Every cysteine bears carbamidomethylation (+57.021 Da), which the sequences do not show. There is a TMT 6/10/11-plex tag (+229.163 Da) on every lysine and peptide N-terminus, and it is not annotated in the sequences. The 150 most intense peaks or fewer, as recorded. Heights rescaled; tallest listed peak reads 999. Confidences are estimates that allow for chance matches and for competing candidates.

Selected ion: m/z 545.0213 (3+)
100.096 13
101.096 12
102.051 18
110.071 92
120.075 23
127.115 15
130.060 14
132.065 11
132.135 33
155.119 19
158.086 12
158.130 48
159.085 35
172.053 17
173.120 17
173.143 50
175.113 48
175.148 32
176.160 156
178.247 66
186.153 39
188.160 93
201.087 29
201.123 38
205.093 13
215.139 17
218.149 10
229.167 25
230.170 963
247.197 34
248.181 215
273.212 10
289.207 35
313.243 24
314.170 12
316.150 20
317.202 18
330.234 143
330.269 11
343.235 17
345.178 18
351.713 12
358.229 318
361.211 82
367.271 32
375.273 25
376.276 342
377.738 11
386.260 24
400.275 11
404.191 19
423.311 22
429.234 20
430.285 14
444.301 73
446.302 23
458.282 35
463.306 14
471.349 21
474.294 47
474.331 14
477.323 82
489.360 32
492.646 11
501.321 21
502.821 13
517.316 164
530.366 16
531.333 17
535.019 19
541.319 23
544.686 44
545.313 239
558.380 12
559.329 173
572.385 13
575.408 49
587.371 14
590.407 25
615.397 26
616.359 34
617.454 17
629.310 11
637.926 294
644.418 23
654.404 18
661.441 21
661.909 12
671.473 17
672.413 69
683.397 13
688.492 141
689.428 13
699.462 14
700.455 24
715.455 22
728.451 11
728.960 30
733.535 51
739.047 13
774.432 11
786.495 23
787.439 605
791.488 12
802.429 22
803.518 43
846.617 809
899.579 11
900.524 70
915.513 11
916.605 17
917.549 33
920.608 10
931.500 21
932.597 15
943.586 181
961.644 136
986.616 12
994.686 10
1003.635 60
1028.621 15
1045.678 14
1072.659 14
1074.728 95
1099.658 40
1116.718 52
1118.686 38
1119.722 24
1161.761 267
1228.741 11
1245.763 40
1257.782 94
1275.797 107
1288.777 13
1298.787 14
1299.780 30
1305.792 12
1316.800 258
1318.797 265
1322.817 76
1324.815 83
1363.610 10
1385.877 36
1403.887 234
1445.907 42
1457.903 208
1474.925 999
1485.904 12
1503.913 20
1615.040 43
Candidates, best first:
1) EISLDLKK (confidence 99%)
Precursor mass error: -0.6 ppm
Matched intensity: 39%
Backbone bonds with an ion: 7 of 7
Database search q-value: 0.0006
Species: Homo sapiens
Neutral mass: 1632.042 Da
Residues whose order the peaks leave open: none
Peak assignments: 230.17 (tag ion); 316.15 (internal-SLD); 367.27 (y(2)^2+); 376.28 (y(1)); 429.23 (internal-ISLD); 444.30 (a(2)); 531.33 (a(3)); 541.32 (b(3)-H2O); 559.33 (b(3)); 637.93 (y(7)^2+); 644.42 (a(4)); 654.40 (b(4)-H2O); 672.41 (b(4)); 699.46 (internal-LDLK); 733.54 (y(2)); 787.44 (b(5)); 846.62 (y(3)); 900.52 (b(6)); 961.64 (y(4)); 1074.73 (y(5)); 1161.76 (y(6)); 1257.78 (b(7))

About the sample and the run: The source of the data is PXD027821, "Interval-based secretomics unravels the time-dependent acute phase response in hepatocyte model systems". Source organism: Homo sapiens. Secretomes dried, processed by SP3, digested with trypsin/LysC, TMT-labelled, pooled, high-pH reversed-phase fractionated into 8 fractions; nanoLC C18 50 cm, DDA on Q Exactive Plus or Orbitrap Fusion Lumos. Experimental condition: material: secretome (cell culture supernatant). Protein digestion was performed with trypsin.